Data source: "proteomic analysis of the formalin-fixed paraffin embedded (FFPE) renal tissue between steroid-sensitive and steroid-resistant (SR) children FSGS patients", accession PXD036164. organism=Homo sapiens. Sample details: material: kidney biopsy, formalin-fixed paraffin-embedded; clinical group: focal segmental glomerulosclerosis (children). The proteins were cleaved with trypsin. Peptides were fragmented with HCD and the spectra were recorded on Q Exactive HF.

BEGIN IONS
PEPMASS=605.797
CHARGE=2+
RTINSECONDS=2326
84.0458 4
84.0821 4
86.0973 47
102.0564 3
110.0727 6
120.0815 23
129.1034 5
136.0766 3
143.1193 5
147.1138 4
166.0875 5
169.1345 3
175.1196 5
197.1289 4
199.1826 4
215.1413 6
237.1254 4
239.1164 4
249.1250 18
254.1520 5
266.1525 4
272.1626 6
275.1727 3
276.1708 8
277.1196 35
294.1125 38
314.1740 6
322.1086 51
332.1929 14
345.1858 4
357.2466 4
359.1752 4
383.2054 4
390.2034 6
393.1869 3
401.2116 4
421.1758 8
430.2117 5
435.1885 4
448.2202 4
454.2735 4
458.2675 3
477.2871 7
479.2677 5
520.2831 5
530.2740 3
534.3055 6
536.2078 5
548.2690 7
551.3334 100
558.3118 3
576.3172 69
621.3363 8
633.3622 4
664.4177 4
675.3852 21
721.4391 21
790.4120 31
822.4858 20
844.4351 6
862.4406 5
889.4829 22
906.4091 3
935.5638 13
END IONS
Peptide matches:
- C[+47.9847]AVVDVPFGGAK (80%)
Neutral mass: 1209.579 Da
Ions assigned: 84.0821 (K-NH3 immonium) | 120.0815 (F immonium) | 129.1034 (y(1)-H2O) | 147.1138 (y(1)) | 275.1727 (y(3)) | 294.1125 (a(3)) | 314.1740 (int. VVD) | 322.1086 (b(3)) | 332.1929 (y(4)) | 359.1752 (int. PFGG) | 421.1758 (b(4)) | 430.2117 (int. PFGGA) | 479.2677 (y(5)) | 536.2078 (b(5)) | 576.3172 (y(6)) | 675.3852 (y(7)) | 790.4120 (y(8)) | 889.4829 (y(9))